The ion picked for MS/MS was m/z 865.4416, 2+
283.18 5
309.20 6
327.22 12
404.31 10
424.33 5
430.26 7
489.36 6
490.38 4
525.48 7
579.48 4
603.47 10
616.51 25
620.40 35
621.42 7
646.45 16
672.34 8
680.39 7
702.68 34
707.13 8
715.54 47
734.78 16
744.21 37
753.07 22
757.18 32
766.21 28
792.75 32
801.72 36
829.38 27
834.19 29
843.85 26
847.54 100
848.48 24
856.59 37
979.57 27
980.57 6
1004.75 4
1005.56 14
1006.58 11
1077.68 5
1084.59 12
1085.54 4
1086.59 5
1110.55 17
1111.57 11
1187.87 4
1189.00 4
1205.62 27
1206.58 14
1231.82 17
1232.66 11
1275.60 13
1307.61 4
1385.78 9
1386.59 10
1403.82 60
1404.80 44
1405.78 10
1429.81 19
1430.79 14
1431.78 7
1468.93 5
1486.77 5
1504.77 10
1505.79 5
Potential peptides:
#1 [Delta:H(2)C(2)]-AKTPTPEPFDSETRK, probability 85%
#2 anything else, probability 15%
Bonds covered: 8 of 14 | Source protein: Nuclear receptor-binding protein 2 (NRBP2, Q9NSY0) | Residues: 407-421
Fragment ions:
  309.20 b3-H2O+
  327.22 b3+
  404.31 y3+
  424.33 b4+
  525.48 b5+
  603.47 y10++
  620.40 y5+
  621.42 y5+ isotope
  702.68 y12++
  753.07 y13++
  792.75 b14++
  856.59 precursor-H2O++
  979.57 y8+
  980.57 y8+ isotope
  1110.55 b10+
  1111.57 b10+ isotope
  1205.62 y10+
  1206.58 y10+ isotope
  1385.78 y12-H2O+
  1403.82 y12+
  1404.80 y12+ isotope
  1486.77 y13-H2O+
  1504.77 y13+
  1505.79 y13+ isotope

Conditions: Sample: Homo sapiens. Recorded for this sample: strain: MCF-7; material: cells; extract: immunoprecipitate, in-gel trypsin digest. Cleaved with trypsin. Fragment masses are of low resolution, good to about 0.5 m/z.